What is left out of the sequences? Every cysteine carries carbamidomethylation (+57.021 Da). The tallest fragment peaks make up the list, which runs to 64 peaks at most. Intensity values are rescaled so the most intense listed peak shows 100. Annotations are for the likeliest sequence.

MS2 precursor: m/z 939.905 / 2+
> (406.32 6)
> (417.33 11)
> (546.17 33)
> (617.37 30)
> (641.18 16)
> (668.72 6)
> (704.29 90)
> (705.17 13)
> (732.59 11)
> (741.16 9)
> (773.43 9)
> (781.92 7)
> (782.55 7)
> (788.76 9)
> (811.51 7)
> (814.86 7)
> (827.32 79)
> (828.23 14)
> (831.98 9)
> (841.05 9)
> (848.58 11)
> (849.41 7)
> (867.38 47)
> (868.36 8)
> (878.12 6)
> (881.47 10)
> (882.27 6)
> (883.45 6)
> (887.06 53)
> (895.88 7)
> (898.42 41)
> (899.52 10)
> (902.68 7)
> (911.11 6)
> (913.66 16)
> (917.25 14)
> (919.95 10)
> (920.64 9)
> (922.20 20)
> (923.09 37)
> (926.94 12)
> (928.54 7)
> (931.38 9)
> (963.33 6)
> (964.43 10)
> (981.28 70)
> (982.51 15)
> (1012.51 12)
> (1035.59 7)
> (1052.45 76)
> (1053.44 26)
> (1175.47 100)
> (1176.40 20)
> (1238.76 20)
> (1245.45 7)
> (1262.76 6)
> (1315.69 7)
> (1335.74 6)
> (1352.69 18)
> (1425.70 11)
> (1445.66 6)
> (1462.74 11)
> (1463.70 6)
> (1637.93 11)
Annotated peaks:
417.33  y3
546.17  y4
617.37  y5
704.29  y6
867.38  y7
981.28  y8
1052.45  y9
1238.76  y10
1352.69  y11
741.16  y12++
641.18  b6
827.32  b7
898.42  b8
1012.51  b9
1175.47  b10
963.33  y8-H2O
964.43  y8-NH3
1035.59  y9-NH3
1335.74  y11-NH3
881.47  b8-NH3
1245.45  b11-NH3
1315.69  b12-H2O
1445.66  b13-NH3
1462.74  b13 or y12-H2O
705.17  y6 isotope
828.23  b7 isotope
868.36  y7 isotope
882.27  b8-NH3 isotope
899.52  b8 isotope
1053.44  y9 isotope
1176.40  b10 isotope
Top hit: (-nh3)-QASEQNWANYSAEQNR
Confidence: 0.99
Other candidates: n/a
Elemental formula: C78H111N25O30; Theoretical neutral mass: 1877.7929 Da; Bonds covered: 10 of 15; Protein match: Gap junction alpha-1 protein (Gja1, P23242); Organism: Mus musculus; Observed mass: 1877.795 Da

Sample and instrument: The analysed material came from Mus musculus. The sample: strain: 4T1; material: extracellular vesicles; treatment: vehicle (cremophor); time: 72 h; medium: EV-depleted medium with 5% FBS. Spectrometer: LTQ Orbitrap Elite. Low-resolution MS/MS; allow 0.5 m/z on fragment masses.